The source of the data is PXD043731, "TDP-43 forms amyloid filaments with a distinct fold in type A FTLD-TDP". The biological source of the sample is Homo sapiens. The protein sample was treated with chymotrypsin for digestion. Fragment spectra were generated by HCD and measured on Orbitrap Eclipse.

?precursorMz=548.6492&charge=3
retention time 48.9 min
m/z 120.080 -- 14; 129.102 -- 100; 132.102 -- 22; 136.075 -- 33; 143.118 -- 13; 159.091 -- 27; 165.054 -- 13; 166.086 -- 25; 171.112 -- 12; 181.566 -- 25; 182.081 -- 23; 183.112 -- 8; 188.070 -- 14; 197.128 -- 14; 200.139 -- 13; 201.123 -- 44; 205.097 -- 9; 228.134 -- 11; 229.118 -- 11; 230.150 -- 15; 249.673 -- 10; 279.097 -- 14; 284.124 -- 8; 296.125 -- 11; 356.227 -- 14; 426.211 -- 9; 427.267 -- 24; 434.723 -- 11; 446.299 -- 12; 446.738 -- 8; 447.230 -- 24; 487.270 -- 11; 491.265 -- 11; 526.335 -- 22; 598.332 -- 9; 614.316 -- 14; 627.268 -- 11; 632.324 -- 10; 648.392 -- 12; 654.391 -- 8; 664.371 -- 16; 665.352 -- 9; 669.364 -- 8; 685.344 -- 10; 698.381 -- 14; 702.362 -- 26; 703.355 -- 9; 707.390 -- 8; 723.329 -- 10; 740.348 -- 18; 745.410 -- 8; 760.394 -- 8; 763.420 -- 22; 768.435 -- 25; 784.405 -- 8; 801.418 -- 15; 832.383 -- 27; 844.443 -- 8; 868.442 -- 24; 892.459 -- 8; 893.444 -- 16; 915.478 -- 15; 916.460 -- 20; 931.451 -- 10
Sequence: VAKGAVQGGLDTTKSVL, probability 99%
Mass error: +0.2 ppm; Intensity explained: 24%; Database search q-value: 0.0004; Source protein: Perilipin-4 (PLIN4, Q96Q06); Precursor neutral mass: 1642.926 Da; Cleavage: one end was not made by the enzyme
Peak assignments:
  132.102 y1
  143.118 a2
  171.112 b2
  228.134 GAV internal
  356.227 b4
  427.267 b5
  446.299 y4
  487.270 y10-NH3++
  526.335 b6
  648.392 y6
  654.391 b7
  664.371 y14-H2O++
  698.381 b15-H2O++
  707.390 b15++
  745.410 y7-H2O
  763.420 y7
  768.435 b9